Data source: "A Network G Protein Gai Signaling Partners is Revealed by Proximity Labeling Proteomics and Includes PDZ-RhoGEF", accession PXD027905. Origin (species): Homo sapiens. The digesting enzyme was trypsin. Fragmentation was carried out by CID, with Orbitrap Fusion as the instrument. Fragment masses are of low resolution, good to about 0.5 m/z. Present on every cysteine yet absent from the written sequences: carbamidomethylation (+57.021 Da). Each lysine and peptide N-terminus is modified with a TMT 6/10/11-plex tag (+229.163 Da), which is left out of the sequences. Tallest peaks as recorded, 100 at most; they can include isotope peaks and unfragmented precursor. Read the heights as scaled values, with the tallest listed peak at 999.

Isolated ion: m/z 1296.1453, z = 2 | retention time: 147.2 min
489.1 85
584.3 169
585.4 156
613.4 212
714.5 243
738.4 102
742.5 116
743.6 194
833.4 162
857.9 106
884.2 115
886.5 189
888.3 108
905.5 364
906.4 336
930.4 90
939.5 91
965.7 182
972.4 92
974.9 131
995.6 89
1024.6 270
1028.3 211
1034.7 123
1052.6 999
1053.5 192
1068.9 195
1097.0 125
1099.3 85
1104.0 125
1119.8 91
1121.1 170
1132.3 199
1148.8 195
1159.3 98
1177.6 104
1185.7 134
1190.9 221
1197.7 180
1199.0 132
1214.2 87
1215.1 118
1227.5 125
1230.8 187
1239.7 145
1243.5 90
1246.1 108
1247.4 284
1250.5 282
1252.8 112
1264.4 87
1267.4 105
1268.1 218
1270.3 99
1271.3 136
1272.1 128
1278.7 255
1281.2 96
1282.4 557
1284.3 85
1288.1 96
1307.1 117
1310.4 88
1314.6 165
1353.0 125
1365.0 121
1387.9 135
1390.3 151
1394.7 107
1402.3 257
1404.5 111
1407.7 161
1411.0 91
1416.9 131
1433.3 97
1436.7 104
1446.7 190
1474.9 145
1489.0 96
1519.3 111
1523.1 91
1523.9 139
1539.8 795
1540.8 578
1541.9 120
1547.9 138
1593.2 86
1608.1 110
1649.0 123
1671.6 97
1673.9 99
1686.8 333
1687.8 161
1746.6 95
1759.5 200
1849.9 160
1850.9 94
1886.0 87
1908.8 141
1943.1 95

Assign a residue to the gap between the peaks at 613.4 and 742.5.
Subtraction gives 129.1, which matches the residue mass of glutamate (E) (129.0).

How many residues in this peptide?
20 amino acid residues.

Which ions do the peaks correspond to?
y4 at 584.3, y7 at 939.5, y13 at 1539.8, y14 at 1686.8, y15 at 1849.9, y19++ at 1132.3, b4 at 613.4, b5 at 742.5, b6 at 905.5, b7 at 1052.6, b9 at 1278.7, b10 at 1407.7, a5 at 714.5, a7 at 1024.6, b7 isotope at 1053.5, y13 isotope at 1540.8, y14 isotope at 1687.8, y15 isotope at 1850.9

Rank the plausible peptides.
VANVEYFPEESSALIEFFDR, very high, 99%